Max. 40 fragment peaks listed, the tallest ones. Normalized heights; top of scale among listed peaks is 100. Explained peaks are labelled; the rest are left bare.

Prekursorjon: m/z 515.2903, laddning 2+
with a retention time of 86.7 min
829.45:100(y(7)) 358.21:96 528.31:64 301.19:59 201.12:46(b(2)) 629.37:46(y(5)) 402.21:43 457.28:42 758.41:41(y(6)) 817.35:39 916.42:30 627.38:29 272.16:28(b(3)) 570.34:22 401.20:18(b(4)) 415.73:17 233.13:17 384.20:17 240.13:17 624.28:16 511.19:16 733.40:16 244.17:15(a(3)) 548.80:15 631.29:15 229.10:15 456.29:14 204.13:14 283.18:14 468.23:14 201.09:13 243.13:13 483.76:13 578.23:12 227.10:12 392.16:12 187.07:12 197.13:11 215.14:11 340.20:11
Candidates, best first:
#1 SLAELNNIR (prob. 90%)
Elemental formula: C43H76N14O15
Theoretical neutral mass: 1028.5615 Da
Precursor error: +4.5 ppm
Protein's organism: Chlorobaculum tepidum

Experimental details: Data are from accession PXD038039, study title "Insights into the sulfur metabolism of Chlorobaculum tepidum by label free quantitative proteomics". Sampled organism(s): Chlorobaculum tepidum TLS. Conditions of this sample: material: whole cell lysate; time: 40 hours post incubation. The protease here was trypsin. Acquired with HCD fragmentation.